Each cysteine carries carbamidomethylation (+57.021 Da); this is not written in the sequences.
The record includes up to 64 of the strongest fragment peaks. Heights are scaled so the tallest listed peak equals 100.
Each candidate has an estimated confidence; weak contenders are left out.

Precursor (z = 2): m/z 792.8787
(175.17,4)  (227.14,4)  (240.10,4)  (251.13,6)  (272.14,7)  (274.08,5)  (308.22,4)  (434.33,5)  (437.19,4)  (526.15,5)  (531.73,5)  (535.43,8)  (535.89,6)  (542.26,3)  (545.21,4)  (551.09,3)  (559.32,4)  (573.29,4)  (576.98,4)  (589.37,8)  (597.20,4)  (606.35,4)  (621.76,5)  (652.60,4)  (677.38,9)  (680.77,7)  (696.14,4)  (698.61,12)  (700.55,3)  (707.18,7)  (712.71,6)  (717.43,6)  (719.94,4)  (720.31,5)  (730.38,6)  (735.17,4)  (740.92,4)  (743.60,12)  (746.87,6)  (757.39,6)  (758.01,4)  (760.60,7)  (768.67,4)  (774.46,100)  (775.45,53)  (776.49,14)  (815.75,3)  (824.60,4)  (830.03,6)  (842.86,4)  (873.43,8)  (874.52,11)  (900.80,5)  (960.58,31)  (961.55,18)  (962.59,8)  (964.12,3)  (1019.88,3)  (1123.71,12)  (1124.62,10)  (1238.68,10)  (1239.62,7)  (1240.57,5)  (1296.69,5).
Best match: STTGN(deam)YSVPAATGTTR, probability 0.95
Formula: C65H105N19O27 | Monoisotopic mass: 1583.7427 Da | Taxon: Trichodesmium erythraeum | Observed mass: 1583.743 Da | Order not shown by the fragments: S1-G4, T12-T15
Ions assigned:
m/z 774.46: y8
m/z 775.45: y8 M+1
m/z 960.58: y10
m/z 961.55: y10 M+1
m/z 1123.71: y11
m/z 1238.68: y12
m/z 1124.62: y11 M+1
m/z 677.38: y7
m/z 535.43: y5
m/z 589.37: y6-NH3
m/z 873.43: y9
m/z 272.14: b3-H2O
m/z 1239.62: y12 M+1
m/z 757.39: y8-NH3
m/z 175.17: y1
m/z 606.35: y6

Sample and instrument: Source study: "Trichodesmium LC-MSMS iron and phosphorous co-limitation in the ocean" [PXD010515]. Sample species: Trichodesmium erythraeum IMS101. Sample conditions: strain: IMS101. Proteins were proteolysed with trypsin. Mass spectrometer: Orbitrap Fusion. The fragment scans are low resolution (about ±0.5 m/z).